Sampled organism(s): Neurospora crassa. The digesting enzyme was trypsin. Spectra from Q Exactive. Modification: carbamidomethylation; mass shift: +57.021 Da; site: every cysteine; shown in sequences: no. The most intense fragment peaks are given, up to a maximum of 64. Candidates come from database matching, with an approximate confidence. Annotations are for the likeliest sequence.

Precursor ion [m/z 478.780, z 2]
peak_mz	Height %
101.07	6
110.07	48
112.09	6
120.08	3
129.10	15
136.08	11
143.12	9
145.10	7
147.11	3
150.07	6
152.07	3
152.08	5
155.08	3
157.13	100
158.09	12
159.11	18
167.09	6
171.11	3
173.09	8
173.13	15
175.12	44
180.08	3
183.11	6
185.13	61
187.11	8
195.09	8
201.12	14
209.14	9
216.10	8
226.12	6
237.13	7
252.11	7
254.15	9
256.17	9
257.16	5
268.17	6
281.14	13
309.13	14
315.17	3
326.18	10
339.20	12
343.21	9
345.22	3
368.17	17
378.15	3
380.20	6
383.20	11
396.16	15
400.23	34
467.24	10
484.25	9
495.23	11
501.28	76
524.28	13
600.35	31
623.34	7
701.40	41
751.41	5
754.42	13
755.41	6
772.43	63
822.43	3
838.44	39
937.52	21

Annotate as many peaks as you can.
{"112.09": "immonium R-NH3", "145.10": "internal-AT-CO", "155.08": "internal-GP", "157.13": "a2", "158.09": "y1-NH3", "173.09": "internal-AT", "173.13": "internal-TV-CO", "175.12": "y1", "183.11": "internal-TV-H2O", "185.13": "b2", "201.12": "internal-TV", "226.12": "internal-GPA", "256.17": "b3", "326.18": "y3-NH3", "339.20": "b4-H2O", "343.21": "y3", "383.20": "y4-NH3", "400.23": "y4", "484.25": "y5-NH3", "501.28": "y5", "600.35": "y6", "701.40": "y7", "754.42": "y8-H2O", "755.41": "y8-NH3", "772.43": "y8"}

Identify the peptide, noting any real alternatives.
ALATVTGPAR
Confidence in the match: 0.99
Also possible: none

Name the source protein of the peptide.
Nicotinate-nucleotide pyrophosphorylase [carboxylating] (NCU02998, V5IRG7), residues 93 to 102.